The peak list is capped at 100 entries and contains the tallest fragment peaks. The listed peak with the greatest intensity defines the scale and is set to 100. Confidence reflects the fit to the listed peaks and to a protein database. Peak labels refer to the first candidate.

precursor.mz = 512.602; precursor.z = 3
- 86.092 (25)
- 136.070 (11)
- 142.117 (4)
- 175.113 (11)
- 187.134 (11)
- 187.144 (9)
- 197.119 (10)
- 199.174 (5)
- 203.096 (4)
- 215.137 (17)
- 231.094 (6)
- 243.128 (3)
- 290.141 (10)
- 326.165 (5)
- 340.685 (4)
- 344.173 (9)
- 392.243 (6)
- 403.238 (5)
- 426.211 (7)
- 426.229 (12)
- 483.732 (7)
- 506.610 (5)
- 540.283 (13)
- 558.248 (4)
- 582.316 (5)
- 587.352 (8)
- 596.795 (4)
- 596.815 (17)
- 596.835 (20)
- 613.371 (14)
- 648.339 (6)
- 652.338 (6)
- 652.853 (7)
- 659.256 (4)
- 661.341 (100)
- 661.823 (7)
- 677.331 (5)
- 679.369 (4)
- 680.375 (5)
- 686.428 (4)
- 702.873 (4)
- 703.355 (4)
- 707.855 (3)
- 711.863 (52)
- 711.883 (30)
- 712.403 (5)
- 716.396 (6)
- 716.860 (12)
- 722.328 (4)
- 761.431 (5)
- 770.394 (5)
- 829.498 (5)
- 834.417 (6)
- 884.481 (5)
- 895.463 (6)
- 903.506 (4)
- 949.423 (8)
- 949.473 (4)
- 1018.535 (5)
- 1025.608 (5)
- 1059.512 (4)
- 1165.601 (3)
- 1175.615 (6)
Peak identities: 187.144 = a2, 215.137 = b2, 290.141 = y2, 326.165 = b3-H2O, 426.229 = y6²⁺, 483.732 = y7²⁺, 506.610 = p-H2O³⁺, 540.283 = y8²⁺, 596.815 = y9²⁺, 652.338 = y10-H2O²⁺, 661.341 = y10²⁺, 702.873 = y11-H2O²⁺, 703.355 = y11-NH3²⁺, 711.863 = y11²⁺, 834.417 = y6-NH3, 949.423 = y7-NH3, 1175.615 = y9-NH3
Candidates: {"LTELLDLYREDR": "99%"}
Modified residues: none | Intensity explained: 46% | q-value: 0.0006 | From protein: Protein virilizer homolog (VIRMA, Q69YN4) | Position in protein: 385-396 | Organism: Homo sapiens | Precursor neutral mass: 1534.784 Da | Order not fixed by the main ion series: L7-E10, D11-R12

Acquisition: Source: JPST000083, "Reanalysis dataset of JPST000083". The sample originates from Homo sapiens. Conditions of this sample: strain: 414C2 induced pluripotent stem cell line; material: cells. For digestion, trypsin was used. The instrument was TripleTOF 5600.